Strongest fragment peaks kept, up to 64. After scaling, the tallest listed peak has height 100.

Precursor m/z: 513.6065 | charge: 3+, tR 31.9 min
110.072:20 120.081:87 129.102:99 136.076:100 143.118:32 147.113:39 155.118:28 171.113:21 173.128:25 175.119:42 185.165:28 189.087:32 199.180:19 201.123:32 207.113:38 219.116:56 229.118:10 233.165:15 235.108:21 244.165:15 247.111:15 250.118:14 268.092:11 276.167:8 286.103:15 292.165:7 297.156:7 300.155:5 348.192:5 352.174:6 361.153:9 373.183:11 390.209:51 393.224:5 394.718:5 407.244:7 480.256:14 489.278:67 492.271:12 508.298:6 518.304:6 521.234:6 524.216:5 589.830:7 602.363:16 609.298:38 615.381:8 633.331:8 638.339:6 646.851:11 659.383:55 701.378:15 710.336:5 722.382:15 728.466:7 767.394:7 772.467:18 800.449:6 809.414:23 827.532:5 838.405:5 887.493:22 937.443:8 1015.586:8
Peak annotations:
- 175.119: y1
- 276.167: y2
- 390.209: y3
- 489.278: y4
- 602.363: y5
- 659.383: y6
- 772.467: y7
- 887.493: y8
- 1015.586: y9
- 508.298: y9++
- 589.830: y10++
- 646.851: y11++
- 247.111: b2
- 361.153: b3
- 524.216: b4
- 937.443: b8
- 373.183: y3-NH3
- 638.339: y11-NH3++
- 297.156: b3-CH4SO
- 219.116: a2
- 492.271: parent-CH4SO+++
- 521.234: internal NYKD
- 136.076: imm. Y
Interpretation: M(+15.99)VNYKDLGLVNTR (99%)
Elemental formula: C66H111N19O21S
Monoisotopic mass: 1537.7923 Da
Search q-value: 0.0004
Neutral mass: 1537.798 Da

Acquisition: Proteolytic enzyme: trypsin. Data were collected on Q Exactive HF.